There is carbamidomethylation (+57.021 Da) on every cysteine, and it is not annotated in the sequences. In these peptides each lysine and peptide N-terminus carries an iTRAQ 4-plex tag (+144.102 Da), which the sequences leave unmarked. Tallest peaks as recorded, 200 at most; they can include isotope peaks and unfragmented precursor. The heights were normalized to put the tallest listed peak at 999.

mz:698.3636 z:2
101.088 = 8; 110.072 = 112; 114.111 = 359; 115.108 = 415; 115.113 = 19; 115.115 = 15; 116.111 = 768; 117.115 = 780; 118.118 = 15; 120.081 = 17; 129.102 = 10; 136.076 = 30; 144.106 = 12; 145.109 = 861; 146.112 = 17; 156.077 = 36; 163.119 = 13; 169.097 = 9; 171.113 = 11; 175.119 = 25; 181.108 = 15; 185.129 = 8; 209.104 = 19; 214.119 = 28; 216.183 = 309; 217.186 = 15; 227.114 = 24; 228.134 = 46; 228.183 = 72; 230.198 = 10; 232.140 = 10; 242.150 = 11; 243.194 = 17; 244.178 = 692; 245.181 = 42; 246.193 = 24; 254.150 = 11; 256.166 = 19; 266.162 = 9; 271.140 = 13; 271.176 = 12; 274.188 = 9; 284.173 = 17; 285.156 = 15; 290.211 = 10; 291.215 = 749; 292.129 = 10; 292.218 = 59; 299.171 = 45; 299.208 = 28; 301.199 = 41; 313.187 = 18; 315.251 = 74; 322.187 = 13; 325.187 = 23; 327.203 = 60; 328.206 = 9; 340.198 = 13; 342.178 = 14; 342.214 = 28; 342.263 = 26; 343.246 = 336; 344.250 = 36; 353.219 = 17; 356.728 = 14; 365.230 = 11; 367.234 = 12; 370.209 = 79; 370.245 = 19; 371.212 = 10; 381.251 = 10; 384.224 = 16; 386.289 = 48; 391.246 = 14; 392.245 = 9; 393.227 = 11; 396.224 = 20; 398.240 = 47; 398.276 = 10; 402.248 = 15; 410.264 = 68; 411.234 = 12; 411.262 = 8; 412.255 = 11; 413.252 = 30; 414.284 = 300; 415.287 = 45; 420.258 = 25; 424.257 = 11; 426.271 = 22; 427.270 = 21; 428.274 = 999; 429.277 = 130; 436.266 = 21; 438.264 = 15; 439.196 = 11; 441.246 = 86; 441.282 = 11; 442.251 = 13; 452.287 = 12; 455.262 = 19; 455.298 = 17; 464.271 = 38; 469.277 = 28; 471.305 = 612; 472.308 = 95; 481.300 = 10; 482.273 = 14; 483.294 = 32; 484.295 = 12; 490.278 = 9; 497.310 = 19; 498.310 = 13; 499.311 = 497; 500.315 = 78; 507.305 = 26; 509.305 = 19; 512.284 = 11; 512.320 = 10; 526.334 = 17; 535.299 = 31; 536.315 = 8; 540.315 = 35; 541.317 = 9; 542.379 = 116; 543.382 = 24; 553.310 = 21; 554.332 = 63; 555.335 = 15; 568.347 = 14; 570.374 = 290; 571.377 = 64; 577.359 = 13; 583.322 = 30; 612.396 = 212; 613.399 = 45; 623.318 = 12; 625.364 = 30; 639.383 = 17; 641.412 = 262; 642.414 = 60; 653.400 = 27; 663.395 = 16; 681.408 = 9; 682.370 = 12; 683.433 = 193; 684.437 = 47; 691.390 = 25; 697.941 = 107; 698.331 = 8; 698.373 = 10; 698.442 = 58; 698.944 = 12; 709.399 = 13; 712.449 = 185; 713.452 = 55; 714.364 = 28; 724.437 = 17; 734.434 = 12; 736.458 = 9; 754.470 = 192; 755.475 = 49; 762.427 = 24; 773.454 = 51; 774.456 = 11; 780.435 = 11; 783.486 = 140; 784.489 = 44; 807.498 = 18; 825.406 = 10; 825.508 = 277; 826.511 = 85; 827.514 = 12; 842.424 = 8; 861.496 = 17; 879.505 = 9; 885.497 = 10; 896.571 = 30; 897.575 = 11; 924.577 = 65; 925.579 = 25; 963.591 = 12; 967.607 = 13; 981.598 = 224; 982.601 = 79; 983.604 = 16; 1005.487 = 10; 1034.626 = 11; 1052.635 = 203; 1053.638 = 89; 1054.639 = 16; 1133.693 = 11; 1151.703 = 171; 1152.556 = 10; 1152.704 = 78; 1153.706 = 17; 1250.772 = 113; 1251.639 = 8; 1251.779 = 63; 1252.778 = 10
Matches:
* VFYQMYEK	99%
Modifications: only the fixed ones
Precursor mass error: -1.5 ppm
Intensity explained: 36%
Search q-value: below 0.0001
Precursor neutral mass: 1394.713 Da
Order not fixed by the main ion series: none
Fragment assignments: 291.215: y1, 420.258: y2, 583.322: y3, 714.364: y4, 842.424: y5, 1005.487: y6, 1152.556: y7, 244.178: b1, 391.246: b2, 682.370: b4, 274.188: y1-NH3, 402.248: y2-H2O, 216.183: a1, 120.081: imm F, 136.076: imm Y, 145.109: cleaved tag, 114.111: tag reporter, 115.108: tag reporter, 115.113: tag reporter, 115.115: tag reporter, 116.111: tag reporter, 117.115: tag reporter, 118.118: tag reporter 13C, 146.112: cleaved tag 13C, 217.186: a1 13C, 245.181: b1 13C, 292.218: y1 13C

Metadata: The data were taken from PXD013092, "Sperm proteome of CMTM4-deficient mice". The sample analysed here came from Mus musculus. Recorded for this sample: material: sperm; itraq mix: Cmtm4 knockout and wild type. The proteins had been digested by trypsin. Acquisition instrument: Q Exactive.